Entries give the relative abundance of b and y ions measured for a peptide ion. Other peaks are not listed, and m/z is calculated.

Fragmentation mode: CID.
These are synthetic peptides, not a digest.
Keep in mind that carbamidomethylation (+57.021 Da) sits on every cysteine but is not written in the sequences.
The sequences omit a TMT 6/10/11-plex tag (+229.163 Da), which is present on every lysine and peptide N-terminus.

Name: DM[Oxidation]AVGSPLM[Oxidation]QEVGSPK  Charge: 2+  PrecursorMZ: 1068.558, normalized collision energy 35
345.197 32 b(1)
376.276 14 y(1)
473.328 100 y(2)
492.233 7 b(2)
560.361 15 y(3)
560.797 3 y(8) 2+
563.270 13 b(3)
617.382 69 y(4)
662.338 37 b(4)
665.866 2 y(10) 2+
709.382 3 y(11) 2+
716.450 40 y(5)
719.360 19 b(5)
787.427 2 y(13) 2+
806.392 49 b(6)
822.945 3 y(14) 2+
845.493 18 y(6)
896.463 7 y(15) 2+
973.552 17 y(7)
1016.528 18 b(8)
1120.587 9 y(8)
1163.564 9 b(9)
1233.671 2 y(9)
1291.622 6 b(10)
1330.724 65 y(10)
1417.756 11 y(11)
1420.665 17 b(11)
1474.777 59 y(12)
1519.733 30 b(12)
1573.846 8 y(13)
1576.755 9 b(13)
1644.883 6 y(14)
1663.787 33 b(14)
1760.840 1 b(15)
1791.918 18 y(15)

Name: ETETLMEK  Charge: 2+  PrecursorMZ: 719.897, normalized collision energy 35
359.213 57 b(1)
375.225 2 y(4) 2+
376.276 100 y(1)
460.260 25 b(2)
490.270 3 y(6) 2+
505.318 55 y(2)
589.303 88 b(3)
636.359 91 y(3)
690.351 72 b(4)
749.443 48 y(4)
803.435 65 b(5)
850.491 88 y(5)
934.475 58 b(6)
979.533 32 y(6)
1063.518 80 b(7)
1080.581 84 y(7)

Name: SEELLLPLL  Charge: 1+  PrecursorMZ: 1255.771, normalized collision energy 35
446.245 3 b(2)
568.407 1 y(5)
575.287 6 b(3)
681.491 2 y(6)
688.371 10 b(4)
801.456 37 b(5)
810.534 1 y(7)
914.540 100 b(6)
1011.592 17 b(7)
1124.676 64 b(8)

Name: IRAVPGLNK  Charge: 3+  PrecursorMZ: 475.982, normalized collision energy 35
245.663 1 y(2) 2+
250.181 24 b(2) 2+
285.700 18 b(3) 2+
302.205 2 y(3) 2+
330.716 2 y(4) 2+
335.234 26 b(4) 2+
343.254 6 b(1)
376.276 42 y(1)
379.242 94 y(5) 2+
383.760 8 b(5) 2+
412.271 43 b(6) 2+
428.776 1 y(6) 2+
464.295 8 y(7) 2+
468.813 35 b(7) 2+
490.319 100 y(2)
499.355 2 b(2)
525.835 16 b(8) 2+
542.345 9 y(8) 2+
570.393 4 b(3)
603.403 31 y(3)
660.424 36 y(4)
669.461 30 b(4)
757.477 41 y(5)
766.514 1 b(5)
823.535 12 b(6)
856.545 3 y(6)
927.582 3 y(7)
936.619 6 b(7)
1050.662 2 b(8)